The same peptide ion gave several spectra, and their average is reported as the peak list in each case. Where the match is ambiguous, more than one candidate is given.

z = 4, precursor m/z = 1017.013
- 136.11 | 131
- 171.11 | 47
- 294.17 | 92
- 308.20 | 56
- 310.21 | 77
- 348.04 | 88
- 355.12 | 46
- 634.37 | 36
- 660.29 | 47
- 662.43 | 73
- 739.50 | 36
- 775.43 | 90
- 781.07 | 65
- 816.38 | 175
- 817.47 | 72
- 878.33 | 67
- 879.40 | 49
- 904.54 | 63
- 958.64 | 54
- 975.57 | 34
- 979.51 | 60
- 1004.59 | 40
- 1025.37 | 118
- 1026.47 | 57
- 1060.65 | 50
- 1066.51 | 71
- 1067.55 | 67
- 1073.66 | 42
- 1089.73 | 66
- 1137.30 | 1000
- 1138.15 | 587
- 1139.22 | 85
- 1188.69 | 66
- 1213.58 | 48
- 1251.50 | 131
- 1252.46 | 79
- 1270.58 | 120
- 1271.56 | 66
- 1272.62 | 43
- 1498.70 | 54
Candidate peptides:
1. DYSVEFHFPEPTELTPPLLQLIEVGFSYPGRPDFK [probable]
PTMs: none | Chemical formula: C193H278N42O55 | Calculated mass: 4064.0248 Da | Share of listed intensity explained: 59% | Bonds covered: 12 of 34
Annotation:
- 136.11 | 131 = imm(Y)
- 171.11 | 47 = unassigned
- 294.17 | 92 = y2
- 308.20 | 56 = unassigned
- 310.21 | 77 = unassigned
- 348.04 | 88 = b3-H2O
- 355.12 | 46 = unassigned
- 634.37 | 36 = unassigned
- 660.29 | 47 = unassigned
- 662.43 | 73 = y5
- 739.50 | 36 = unassigned
- 775.43 | 90 = unassigned
- 781.07 | 65 = unassigned
- 816.38 | 175 = y7
- 817.47 | 72 = y7 M+1
- 878.33 | 67 = b7
- 879.40 | 49 = unassigned
- 904.54 | 63 = unassigned
- 958.64 | 54 = unassigned
- 975.57 | 34 = unassigned
- 979.51 | 60 = y8
- 1004.59 | 40 = unassigned
- 1025.37 | 118 = b8
- 1026.47 | 57 = b8 M+1
- 1060.65 | 50 = unassigned
- 1066.51 | 71 = y9
- 1067.55 | 67 = unassigned
- 1073.66 | 42 = unassigned
- 1089.73 | 66 = unassigned
- 1137.30 | 1000 = y20^2
- 1138.15 | 587 = unassigned
- 1139.22 | 85 = unassigned
- 1188.69 | 66 = unassigned
- 1213.58 | 48 = y10
- 1251.50 | 131 = b10
- 1252.46 | 79 = b10 M+1
- 1270.58 | 120 = y11
- 1271.56 | 66 = y11 M+1
- 1272.62 | 43 = unassigned
- 1498.70 | 54 = y13

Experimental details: Taxon: Zea mays. Fragmentation | HCD. Low-resolution MS/MS; allow 0.5 m/z on fragment masses.